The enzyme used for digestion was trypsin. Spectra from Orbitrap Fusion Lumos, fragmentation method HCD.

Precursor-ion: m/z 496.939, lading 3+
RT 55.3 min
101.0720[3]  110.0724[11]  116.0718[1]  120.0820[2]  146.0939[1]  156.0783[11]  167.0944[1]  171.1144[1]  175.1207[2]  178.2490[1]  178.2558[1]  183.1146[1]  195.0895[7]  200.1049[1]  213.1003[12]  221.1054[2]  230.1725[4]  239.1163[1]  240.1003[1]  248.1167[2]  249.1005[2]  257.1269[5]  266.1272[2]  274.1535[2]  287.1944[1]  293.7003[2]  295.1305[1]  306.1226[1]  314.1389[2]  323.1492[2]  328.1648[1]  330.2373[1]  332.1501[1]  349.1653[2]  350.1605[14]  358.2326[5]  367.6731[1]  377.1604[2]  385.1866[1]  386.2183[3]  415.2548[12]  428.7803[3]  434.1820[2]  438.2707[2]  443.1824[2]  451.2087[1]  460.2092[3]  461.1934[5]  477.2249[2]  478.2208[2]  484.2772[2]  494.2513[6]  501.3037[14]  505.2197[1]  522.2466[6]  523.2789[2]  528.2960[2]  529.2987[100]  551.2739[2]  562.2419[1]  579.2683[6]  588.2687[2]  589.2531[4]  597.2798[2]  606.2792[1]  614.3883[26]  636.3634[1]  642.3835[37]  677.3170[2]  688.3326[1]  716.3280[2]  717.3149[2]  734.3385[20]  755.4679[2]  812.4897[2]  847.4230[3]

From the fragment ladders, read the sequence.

In neutral form, the 3+ precursor at m/z 496.939 has a mass of 1487.795 Da.

y series | from C-terminus | start H2O + H+ (19.018):
y1 156.0783: +137.0605 = H
y2 213.1003: +57.0220 = G
y3 350.1605: +137.0602 = H
y4 478.2208: +128.0603 = Q
y5 606.2792: +128.0584 = Q
y6 677.3170: +71.0378 = A
y7 734.3385: +57.0215 = G
y8 847.4230: +113.0845 = L/I
Step from the final y ion to the whole peptide (MH+): 641.38 = an unread stretch

Beginning at a proton (1.007), read the b ions from the N-terminus:
b1 287.1944: +286.1871 = G with the terminal +229.16
b2 358.2326: +71.0382 = A
b3 415.2548: +57.0222 = G
b4 529.2987: +114.0439 = N
b5 642.3835: +113.0848 = L/I
b6 755.4679: +113.0844 = L/I
b7 812.4897: +57.0218 = G

Spectrum assigned to (+229.16)-GAGNLIGAQQHGH (calc. 1487.780 Da). Note that the steps do not separate L from I.

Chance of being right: 99%
Peak identities: y1 +H = 156.0783, y2 +G = 213.1003, y3 +H = 350.1605, y4 +Q = 478.2208, y5 +Q = 606.2792, y6 +A = 677.3170, y7 +G = 734.3385, y7 2+ = 367.6731, y8 +I = 847.4230, b1 +(+229.16)-G = 287.1944, b2 +A = 358.2326, b3 +G = 415.2548, b4 +N = 529.2987, b5 +L = 642.3835, b6 +I = 755.4679, b7 +G = 812.4897, y2-H2O = 195.0895, y3-H2O = 332.1501, y4-H2O = 460.2092, y4-NH3 = 461.1934, y5-NH3 = 589.2531, y5-NH3 2+ = 295.1305, y7-NH3 = 717.3149, a2 = 330.2373, a4 = 501.3037, a5 = 614.3883, int. IG = 171.1144, int. AQ = 200.1049, int. QQ = 257.1269, int. QH = 266.1272, int. QHG = 323.1492, int. AQQ = 328.1648, int. GAQQ = 385.1866, int. QQHG = 451.2087, imm. Q = 101.0720, imm. H = 110.0724, intact tag = 230.1725